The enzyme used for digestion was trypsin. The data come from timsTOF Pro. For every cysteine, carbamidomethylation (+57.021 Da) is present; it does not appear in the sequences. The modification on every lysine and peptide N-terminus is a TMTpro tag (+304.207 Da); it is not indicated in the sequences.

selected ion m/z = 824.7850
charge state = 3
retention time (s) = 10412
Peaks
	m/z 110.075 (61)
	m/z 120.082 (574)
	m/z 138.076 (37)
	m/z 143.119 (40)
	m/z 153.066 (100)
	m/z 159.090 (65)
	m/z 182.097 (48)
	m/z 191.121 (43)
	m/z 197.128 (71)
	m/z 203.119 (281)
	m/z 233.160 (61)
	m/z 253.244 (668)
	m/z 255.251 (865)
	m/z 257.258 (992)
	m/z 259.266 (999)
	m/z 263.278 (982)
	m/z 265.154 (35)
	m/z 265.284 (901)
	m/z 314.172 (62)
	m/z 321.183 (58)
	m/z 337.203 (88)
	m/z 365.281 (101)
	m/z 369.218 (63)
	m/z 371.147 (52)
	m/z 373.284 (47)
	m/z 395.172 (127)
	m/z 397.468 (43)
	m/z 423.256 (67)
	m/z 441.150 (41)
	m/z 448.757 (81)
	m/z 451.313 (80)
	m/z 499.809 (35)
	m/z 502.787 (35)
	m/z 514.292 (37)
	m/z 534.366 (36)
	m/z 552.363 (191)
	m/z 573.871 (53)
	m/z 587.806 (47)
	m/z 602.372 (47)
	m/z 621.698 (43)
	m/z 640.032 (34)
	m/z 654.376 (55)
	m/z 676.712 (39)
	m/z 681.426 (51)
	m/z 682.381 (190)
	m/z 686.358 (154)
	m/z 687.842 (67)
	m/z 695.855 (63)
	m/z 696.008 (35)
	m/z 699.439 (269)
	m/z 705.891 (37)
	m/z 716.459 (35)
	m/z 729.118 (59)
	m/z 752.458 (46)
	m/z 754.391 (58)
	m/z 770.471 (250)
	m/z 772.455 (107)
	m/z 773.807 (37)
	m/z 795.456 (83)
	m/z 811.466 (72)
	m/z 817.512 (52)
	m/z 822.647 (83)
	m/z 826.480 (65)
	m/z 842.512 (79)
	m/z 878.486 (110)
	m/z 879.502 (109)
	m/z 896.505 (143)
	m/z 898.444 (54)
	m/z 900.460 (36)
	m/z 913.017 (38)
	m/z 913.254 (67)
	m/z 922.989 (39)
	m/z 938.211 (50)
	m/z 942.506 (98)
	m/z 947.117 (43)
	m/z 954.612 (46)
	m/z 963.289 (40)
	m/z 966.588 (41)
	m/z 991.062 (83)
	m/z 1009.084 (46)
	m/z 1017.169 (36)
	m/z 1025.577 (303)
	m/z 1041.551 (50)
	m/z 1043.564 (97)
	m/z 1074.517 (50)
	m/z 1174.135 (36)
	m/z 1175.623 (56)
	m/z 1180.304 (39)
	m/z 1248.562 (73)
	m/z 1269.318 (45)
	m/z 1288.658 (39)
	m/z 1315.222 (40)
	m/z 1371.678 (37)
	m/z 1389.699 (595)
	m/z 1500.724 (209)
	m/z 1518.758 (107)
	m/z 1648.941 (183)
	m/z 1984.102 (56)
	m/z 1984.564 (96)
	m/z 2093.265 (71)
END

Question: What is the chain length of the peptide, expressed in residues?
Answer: Residues: 16.

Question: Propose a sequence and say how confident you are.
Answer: TEFLTFMNTELAAFTK (very high)

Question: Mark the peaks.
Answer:
451.31  y1
552.36  y2
699.44  y3
770.47  y4
954.61  y6
682.38  b3
795.46  b4
896.51  b5
1043.56  b6
1288.66  b8
1389.70  b9
1518.76  b10
534.37  y2-H2O
681.43  y3-H2O
752.46  y4-H2O
878.49  b5-H2O
1025.58  b6-H2O
1371.68  b9-H2O
1500.72  b10-H2O
654.38  a3
314.17  internal-ELA
120.08  immonium F

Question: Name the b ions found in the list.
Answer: b3, b4, b5, b6, b8, b9 and b10.

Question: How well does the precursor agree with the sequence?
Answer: With a calculated m/z of 824.7829, the error comes to +2.6 ppm.

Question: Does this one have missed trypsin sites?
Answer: The peptide contains none.

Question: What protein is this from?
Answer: Protein S100 (H671_1g3381, A0A061II04), residues 34 to 49; number of other genes with the same peptide: 1.